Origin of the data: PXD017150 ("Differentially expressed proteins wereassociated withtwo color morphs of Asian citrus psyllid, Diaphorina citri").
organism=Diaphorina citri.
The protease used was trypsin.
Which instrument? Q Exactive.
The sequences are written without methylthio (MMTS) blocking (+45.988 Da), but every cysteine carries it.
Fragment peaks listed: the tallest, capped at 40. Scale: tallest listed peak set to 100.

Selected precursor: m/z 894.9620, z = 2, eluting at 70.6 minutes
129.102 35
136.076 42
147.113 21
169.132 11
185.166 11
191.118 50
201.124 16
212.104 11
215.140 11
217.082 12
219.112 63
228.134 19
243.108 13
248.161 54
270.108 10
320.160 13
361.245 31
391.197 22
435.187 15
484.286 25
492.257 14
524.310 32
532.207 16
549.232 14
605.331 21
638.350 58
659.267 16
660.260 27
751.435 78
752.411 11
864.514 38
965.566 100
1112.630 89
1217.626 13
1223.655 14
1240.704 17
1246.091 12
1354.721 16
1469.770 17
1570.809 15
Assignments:
965.566,y8
1112.630,y9
751.435,y6
219.112,b2
638.350,y5
248.161,y2
191.118,a2
136.076,imm Y
864.514,y7
129.102,y1-H2O
524.310,y4
361.245,y3
660.260,b6-NH3
391.197,internal-LNY
147.113,y1
228.134,internal-LN
1240.704,y10
1469.770,y12
532.207,b5-NH3
1354.721,y11
1570.809,y13
435.187,b4
1223.655,y10-NH3
549.232,b5
243.108,internal-NQ
320.160,b3
217.082,internal-TD
215.140,internal-TL
First choice: FATDNQFTLLNYITK (confidence 0.99)
Modifications: none | Calculated mass: 1787.9094 Da | Share of listed intensity explained: 85% | Bonds covered: 13 of 14 | Source protein: LOW QUALITY PROTEIN: apolipophorins-like (LOC103505251, A0A3Q0IJI9) | Observed mass: 1787.909 Da | Residues whose order the peaks leave open: F1-A2